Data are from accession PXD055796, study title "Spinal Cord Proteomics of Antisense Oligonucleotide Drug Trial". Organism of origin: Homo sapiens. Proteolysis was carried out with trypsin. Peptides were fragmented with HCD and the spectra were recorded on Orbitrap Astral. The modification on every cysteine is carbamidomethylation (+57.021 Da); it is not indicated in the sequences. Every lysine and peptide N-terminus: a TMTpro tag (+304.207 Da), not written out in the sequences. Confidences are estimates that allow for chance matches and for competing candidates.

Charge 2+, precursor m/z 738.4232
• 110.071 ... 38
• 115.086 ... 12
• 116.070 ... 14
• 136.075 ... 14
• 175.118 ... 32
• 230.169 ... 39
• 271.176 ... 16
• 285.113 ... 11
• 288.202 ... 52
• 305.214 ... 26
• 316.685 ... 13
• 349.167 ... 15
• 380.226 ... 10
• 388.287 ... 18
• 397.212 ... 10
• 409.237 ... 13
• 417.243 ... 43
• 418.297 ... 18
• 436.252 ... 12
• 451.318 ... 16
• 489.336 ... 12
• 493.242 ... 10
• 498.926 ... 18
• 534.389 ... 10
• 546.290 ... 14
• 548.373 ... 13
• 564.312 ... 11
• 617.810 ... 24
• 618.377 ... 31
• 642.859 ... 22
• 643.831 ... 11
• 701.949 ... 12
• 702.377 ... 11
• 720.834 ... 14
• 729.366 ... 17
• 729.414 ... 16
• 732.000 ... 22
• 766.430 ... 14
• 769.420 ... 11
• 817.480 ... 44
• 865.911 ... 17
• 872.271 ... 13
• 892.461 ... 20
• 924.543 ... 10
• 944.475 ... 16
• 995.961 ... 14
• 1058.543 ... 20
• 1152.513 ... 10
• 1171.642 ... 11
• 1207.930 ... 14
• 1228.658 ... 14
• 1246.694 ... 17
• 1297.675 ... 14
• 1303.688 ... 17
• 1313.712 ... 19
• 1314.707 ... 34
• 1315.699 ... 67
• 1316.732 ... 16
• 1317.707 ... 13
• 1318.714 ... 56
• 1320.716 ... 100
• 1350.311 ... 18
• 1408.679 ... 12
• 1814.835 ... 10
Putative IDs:
#1 LAEAQIEELR (confidence 99%)
Modifications: only the fixed ones | Calculated monoisotopic mass: 1474.8316 Da | Precursor error: +0.2 ppm | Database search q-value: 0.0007 | Protein match: Diablo IAP-binding mitochondrial protein (DIABLO, Q9NR28) | Location: 208-217 | Neutral mass: 1474.832 Da
Annotation: {"y2": 288.202, "b5": 817.480, "y3": 417.243, "y1": 175.118, "b3": 618.377, "whole tag": 305.214, "y9": 1058.543, "b1": 418.297, "y2-NH3": 271.176, "precursor-H2O++": 729.414, "y4": 546.290, "b2": 489.336, "y6-H2O": 769.420}